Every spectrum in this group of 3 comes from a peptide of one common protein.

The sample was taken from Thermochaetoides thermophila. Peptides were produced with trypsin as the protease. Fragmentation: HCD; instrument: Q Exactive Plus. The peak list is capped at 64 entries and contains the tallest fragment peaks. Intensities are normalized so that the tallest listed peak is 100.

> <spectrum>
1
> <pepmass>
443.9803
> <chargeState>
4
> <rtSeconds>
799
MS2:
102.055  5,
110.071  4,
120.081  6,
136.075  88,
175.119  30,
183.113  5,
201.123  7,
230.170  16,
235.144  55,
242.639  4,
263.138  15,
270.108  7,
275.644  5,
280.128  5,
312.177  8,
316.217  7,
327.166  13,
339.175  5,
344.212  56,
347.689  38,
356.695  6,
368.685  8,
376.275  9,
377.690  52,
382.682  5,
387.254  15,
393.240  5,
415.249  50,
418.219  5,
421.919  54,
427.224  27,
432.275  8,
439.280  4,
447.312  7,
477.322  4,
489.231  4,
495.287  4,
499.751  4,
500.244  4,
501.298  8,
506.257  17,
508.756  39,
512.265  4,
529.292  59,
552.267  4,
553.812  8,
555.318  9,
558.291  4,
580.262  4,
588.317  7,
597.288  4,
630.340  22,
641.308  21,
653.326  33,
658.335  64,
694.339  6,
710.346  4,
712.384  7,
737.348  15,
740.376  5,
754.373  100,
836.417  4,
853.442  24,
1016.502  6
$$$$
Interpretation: (tmt)-NANEVYVTFH(cam)HR - 85%; or something unlisted - 15%
Peak assignments:
754.373,y5
136.075,Y immonium
658.335,b4
529.292,b3
344.212,b1
235.144,internal-VY-CO
377.690,y5++
415.249,b2
508.756,y7++
653.326,y4
175.119,y1
427.224,y6++
853.442,y6
630.340,a4
641.308,b4-NH3
506.257,y3
230.170,whole tag
263.138,internal-VY
737.348,y5-NH3
387.254,a2
327.166,y4++
368.685,y5-H2O++
312.177,y2
501.298,a3
201.123,internal-VT
316.217,a1
1016.502,y7
120.081,F immonium
740.376,b5-NH3
418.219,y6-H2O++
102.055,E immonium
183.113,internal-VT-H2O
499.751,y7-H2O++
512.265,b3-NH3
110.071,H immonium
500.244,y7-NH3++
580.262,internal-TFH(cam)H
836.417,y6-NH3
558.291,y8++
489.231,y3-NH3

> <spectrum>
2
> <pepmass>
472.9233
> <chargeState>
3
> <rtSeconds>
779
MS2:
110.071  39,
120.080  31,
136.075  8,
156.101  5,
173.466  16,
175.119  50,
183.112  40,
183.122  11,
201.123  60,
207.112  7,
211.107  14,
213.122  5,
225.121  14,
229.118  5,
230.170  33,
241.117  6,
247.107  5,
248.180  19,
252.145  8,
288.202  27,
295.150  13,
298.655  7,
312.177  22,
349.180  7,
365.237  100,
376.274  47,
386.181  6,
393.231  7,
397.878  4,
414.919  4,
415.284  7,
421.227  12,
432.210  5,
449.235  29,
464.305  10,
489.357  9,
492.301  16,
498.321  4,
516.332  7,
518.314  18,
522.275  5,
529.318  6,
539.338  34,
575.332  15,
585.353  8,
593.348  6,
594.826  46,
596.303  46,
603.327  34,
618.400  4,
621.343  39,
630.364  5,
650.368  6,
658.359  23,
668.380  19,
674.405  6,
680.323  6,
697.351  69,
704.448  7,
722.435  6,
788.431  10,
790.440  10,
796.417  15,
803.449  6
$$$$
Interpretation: (tmt)-EVYVTFHHR - 99%
Peak assignments:
697.351,y5
175.119,y1
596.303,y4
621.343,b3
110.071,H immonium
603.327,b3-H2O
230.170,whole tag
120.080,F immonium
449.235,y3
312.177,y2
796.417,y6
225.121,y3++
295.150,y2-NH3
136.075,Y immonium
298.655,y4++
349.180,y5++
386.181,internal-TFH
593.348,a3
803.449,b5-H2O
680.323,y5-NH3
432.210,y3-NH3

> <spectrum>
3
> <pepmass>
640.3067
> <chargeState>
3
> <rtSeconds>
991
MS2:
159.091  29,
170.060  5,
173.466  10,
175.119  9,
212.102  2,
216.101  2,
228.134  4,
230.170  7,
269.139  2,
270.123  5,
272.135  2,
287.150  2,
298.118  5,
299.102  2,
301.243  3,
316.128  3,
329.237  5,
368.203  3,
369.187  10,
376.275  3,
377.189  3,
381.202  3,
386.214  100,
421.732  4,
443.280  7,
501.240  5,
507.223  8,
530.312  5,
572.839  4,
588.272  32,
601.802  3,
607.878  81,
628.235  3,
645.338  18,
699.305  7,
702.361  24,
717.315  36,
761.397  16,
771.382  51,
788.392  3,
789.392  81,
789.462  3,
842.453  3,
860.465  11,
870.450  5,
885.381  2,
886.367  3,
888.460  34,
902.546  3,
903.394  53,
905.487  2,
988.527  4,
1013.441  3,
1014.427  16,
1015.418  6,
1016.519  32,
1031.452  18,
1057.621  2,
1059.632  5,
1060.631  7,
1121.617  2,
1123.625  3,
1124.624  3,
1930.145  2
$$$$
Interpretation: (tmt)-VNSN(deam)GSVQWESDPNR - 99%
Peak assignments:
386.214,y3
789.392,b6
903.394,y7
771.382,b6-H2O
717.315,y6
888.460,b7
588.272,y5
1016.519,b8
159.091,W immonium
702.361,b5
645.338,b4
1031.452,y8
761.397,a6
1014.427,y8-NH3
860.465,a7
369.187,y3-NH3
175.119,y1
507.223,y8-H2O++
443.280,b2
230.170,whole tag
699.305,y6-H2O
870.450,b7-H2O
329.237,b1
501.240,y4
530.312,b3
298.118,internal-WE-H2O
228.134,internal-VQ
988.527,a8
1013.441,y8-H2O
886.367,y7-NH3
301.243,a1
316.128,internal-WE
368.203,y3-H2O
272.135,y2-NH3
212.102,internal-PN
885.381,y7-H2O

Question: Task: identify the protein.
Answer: Glucoamylase (CTHT_0002240, G0RZA2, Chaetomium thermophilum).

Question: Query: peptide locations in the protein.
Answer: NANEVYVTFHHR (561-572), EVYVTFHHR (564-572), VNSNGSVQWESDPNR (633-647).

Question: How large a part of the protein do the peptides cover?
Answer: A total of 27 of 667 residues (4%).